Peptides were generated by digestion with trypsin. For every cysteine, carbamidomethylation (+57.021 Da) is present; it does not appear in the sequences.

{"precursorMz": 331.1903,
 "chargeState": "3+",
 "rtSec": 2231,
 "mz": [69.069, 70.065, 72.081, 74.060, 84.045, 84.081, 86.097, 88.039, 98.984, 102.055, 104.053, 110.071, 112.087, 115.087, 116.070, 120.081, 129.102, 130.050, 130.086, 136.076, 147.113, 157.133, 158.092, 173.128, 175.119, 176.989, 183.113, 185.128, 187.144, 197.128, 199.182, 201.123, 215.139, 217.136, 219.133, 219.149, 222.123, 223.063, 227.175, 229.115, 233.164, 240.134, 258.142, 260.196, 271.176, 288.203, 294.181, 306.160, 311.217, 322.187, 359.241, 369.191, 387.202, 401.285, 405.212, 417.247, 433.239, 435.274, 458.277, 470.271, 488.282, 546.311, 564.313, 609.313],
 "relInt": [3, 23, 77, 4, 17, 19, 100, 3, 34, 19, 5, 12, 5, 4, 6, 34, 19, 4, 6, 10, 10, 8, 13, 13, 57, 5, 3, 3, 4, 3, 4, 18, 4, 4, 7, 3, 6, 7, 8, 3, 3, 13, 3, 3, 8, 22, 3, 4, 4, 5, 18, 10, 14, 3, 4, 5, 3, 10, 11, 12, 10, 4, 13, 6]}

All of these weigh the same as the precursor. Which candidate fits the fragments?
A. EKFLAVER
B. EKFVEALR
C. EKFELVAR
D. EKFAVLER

Answer: B
Count of matched b and y ions: 4 for A, 7 for B, 4 for C and 5 for D.

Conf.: near certain
Fragment ions: {"72.08": "Imm-V", "84.05": "Imm-E-H2O", "84.08": "Imm-K-NH3", "86.10": "Imm-L/I", "102.06": "a1", "112.09": "Imm-R-NH3", "120.08": "Imm-F", "157.13": "int(AL-CO)", "158.09": "y1-NH3", "175.12": "y1", "185.13": "int(AL)", "240.13": "b2-H2O", "258.14": "b2", "271.18": "y2-NH3", "288.20": "y2", "294.18": "y5++", "359.24": "y3", "387.20": "b3-H2O", "405.21": "b3", "470.27": "y4-H2O", "488.28": "y4"}